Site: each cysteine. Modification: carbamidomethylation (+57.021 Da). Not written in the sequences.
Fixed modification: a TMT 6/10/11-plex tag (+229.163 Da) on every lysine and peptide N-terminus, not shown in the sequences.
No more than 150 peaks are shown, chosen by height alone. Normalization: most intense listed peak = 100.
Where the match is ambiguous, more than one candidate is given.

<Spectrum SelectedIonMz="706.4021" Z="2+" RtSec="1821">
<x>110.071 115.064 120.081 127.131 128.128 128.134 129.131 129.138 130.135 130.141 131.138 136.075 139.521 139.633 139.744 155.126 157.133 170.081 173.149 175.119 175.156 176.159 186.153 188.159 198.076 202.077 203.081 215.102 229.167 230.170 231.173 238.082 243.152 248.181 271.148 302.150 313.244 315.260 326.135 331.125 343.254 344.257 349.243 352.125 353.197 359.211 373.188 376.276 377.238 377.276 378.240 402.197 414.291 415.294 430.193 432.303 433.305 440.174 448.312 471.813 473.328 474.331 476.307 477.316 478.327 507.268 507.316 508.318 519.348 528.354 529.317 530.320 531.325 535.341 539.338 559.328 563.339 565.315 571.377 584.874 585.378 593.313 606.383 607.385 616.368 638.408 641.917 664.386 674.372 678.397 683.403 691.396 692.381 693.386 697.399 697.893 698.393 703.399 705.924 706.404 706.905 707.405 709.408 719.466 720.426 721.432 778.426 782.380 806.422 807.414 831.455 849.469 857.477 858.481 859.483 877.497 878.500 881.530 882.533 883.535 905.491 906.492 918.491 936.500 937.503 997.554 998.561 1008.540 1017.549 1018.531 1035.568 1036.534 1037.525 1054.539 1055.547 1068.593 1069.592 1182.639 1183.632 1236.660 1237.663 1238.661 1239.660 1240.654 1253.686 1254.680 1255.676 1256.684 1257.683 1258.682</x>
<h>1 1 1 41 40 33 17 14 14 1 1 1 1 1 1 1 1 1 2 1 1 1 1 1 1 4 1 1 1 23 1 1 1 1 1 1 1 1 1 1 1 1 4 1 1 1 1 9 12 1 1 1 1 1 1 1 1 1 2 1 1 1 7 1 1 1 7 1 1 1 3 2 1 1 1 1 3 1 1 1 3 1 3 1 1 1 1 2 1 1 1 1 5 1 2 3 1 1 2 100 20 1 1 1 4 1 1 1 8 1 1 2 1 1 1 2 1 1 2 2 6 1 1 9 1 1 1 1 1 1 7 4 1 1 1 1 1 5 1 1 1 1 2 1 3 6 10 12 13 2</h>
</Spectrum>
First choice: FVSENVMK
Match confidence: 99%
Other possibilities: none
Elemental formula: C58[13C]8H108N12[15N]2O17S; Calculated mass: 1410.7947 Da; Precursor error: -3.6 ppm; Cleavages seen: 7 of 7; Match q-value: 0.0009; Precursor neutral mass: 1410.790 Da; Termini: one end was not made by the enzyme
Peak assignments: y1 +K = 376.276, y2 +M = 507.316, y3 +V = 606.383, y4 +N = 720.426, y5 +E = 849.469, y6 +S = 936.500, y7 +V = 1035.568, b1 +F = 377.238, b2 +V = 476.307, b3 +S = 563.339, b4 +E = 692.381, b5 +N = 806.422, b6 +V = 905.491, b7 +M = 1036.534, y4-NH3 = 703.399, y5-H2O = 831.455, y6-H2O = 918.491, y7-H2O = 1017.549, b4-H2O = 674.372, b7-H2O = 1018.531, a1 = 349.243, a2 = 448.312, a3 = 535.341, a4 = 664.386, a5 = 778.426, a6 = 877.497, a7 = 1008.540, p-H2O++ = 697.399, p-NH3++ = 697.893, p++ = 706.404, SEN internal = 331.125, VSEN internal = 430.193, immonium F = 120.081, intact tag = 230.170, reporter ion = 127.131, reporter ion = 128.128, reporter ion = 128.134, reporter ion = 129.131, reporter ion = 129.138, reporter ion = 130.135, reporter ion = 130.141, reporter ion = 131.138, intact tag iso1 = 231.173, y1 iso1 = 377.276, b1 iso1 = 378.240, y2 iso1 = 508.318, y3 iso1 = 607.385, b4 iso1 = 693.386, p-NH3++ iso1 = 698.393, p++ iso1 = 706.905, p++ iso2 = 707.405, y4 iso1 = 721.432, a6 iso1 = 878.500, b6 iso1 = 906.492, y6 iso1 = 937.503

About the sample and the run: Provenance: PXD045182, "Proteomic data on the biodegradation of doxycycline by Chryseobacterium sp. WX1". Species: Chryseobacterium sp. P567. Experimental condition: strain: WX1; material: cells; time: 24 h; medium: doxycycline degradation medium. Digest: trypsin. Spectra were recorded on Orbitrap Exploris 480 using HCD fragmentation.